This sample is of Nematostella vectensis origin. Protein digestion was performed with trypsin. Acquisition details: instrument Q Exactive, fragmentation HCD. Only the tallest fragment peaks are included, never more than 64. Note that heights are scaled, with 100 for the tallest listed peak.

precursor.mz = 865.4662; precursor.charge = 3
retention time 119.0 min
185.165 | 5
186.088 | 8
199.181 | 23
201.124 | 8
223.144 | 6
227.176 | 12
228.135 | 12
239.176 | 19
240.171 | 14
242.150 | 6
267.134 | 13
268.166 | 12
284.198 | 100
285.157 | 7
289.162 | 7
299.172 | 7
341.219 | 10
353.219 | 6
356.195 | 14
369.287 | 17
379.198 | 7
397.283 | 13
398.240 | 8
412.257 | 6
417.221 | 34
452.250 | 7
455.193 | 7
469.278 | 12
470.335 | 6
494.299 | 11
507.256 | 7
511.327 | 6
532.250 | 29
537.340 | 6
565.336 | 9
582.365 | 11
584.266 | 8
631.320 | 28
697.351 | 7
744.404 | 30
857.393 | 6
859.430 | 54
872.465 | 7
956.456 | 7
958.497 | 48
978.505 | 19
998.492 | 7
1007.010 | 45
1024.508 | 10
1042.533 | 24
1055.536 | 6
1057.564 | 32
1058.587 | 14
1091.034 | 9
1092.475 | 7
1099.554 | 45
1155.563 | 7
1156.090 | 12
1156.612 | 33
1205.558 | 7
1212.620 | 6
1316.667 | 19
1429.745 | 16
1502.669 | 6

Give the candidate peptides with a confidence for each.
VALINAGPDEGKLC(cam)VVVDLVDQNR - 0.99

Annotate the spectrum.
186.088 = NA internal, 199.181 = LI-CO internal, 227.176 = LI internal, 228.135 = IN internal, 284.198 = b3, 289.162 = y2, 299.172 = INA internal, 341.219 = LIN internal, 356.195 = INAG internal, 369.287 = a4, 397.283 = b4, 412.257 = ALIN internal, 417.221 = y3, 494.299 = b5-NH3, 511.327 = b5, 532.250 = y4, 565.336 = b6-NH3, 582.365 = b6, 631.320 = y5, 744.404 = y6, 859.430 = y7, 872.465 = y15++, 958.497 = y8, 978.505 = y17++, 998.492 = y18-NH3++, 1007.010 = y18++, 1042.533 = y19++, 1057.564 = y9, 1091.034 = y20-NH3++, 1099.554 = y20++, 1156.090 = y21++, 1212.620 = y22++, 1316.667 = y11, 1429.745 = y12

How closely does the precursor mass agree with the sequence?
The theoretical m/z is 865.4584, which gives an error of +9.0 ppm.

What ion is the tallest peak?
It is b3 at m/z 284.198: the first 3 residues (VAL), charge 1+.